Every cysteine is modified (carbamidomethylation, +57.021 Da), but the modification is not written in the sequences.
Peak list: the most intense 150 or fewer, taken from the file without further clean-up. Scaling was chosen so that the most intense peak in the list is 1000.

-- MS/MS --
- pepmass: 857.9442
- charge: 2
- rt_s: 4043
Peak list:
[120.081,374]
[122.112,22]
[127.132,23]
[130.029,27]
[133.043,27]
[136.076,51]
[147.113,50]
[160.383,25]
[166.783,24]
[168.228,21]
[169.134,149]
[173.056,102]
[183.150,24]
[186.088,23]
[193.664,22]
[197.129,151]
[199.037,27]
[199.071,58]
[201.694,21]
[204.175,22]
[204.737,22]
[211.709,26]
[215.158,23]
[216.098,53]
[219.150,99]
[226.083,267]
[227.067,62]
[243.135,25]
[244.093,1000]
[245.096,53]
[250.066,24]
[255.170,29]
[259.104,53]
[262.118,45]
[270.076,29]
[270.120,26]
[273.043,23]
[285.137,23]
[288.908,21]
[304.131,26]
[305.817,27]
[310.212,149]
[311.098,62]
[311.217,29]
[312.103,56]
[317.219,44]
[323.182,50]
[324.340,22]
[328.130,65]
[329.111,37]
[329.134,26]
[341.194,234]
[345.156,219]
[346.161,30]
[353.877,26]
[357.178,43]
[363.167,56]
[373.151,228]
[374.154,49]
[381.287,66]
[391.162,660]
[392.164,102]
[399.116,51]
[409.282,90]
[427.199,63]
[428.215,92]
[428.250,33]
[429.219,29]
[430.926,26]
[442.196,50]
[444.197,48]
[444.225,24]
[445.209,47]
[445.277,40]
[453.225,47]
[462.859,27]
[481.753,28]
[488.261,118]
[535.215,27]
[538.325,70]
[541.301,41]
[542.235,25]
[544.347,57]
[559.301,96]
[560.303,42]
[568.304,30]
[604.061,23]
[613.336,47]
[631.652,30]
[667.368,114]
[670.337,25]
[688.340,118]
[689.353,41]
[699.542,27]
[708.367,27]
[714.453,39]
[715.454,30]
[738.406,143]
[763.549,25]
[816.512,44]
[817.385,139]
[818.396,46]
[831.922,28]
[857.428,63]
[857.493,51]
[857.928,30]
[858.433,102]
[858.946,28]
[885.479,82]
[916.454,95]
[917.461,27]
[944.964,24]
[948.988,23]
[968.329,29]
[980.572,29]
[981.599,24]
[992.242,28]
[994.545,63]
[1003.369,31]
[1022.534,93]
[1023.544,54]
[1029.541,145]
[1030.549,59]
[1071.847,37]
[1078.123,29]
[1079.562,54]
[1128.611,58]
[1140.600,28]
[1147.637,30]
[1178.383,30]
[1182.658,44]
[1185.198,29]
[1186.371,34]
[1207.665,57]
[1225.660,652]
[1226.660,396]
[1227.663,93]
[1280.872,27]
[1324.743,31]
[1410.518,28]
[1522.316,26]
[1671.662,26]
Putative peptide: ENFVPVLVEEAFHGK
Conf.: confident, 99%
Alternative assignments: none close
PTMs: none | Calculated monoisotopic mass: 1713.8726 Da | Matched intensity: 60% | Protein match: Protein flightless-1 homolog (FLII, Q13045) | Position in protein: 507-521 | Taxon: Homo sapiens | Observed mass: 1713.874 Da
Interpreted peaks: immonium F at 120.081, y1 at 147.113, int(VP-CO) at 169.134, int(VP) at 197.129, a2 at 216.098, b2-H2O at 226.083, b2-NH3 at 227.067, b2 at 244.093, b2 13C at 245.096, int(NF) at 262.118, int(FH) at 285.137, int(PVL) at 310.212, int(PVL) 13C at 311.217, y3-H2O at 323.182, y3 at 341.194, a3 at 363.167, b3-H2O at 373.151, b3-H2O 13C at 374.154, b3 at 391.162, b3 13C at 392.164, int(VPVL) at 409.282, y4 at 488.261, int(PVLVE) at 538.325, y5 at 559.301, y5 13C at 560.303, y11 2+ at 613.336, int(PVLVEE) at 667.368, y6-H2O at 670.337, y6 at 688.340, y7 at 817.385, y8 at 916.454, y8 13C at 917.461, y9 at 1029.541, y9 13C at 1030.549, y10 at 1128.611, y11-H2O at 1207.665, y11 at 1225.660, y11 13C at 1226.660, y11 13C2 at 1227.663, y12 at 1324.743

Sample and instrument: Source organism: Homo sapiens. For these spectra the fragmentation method was HCD.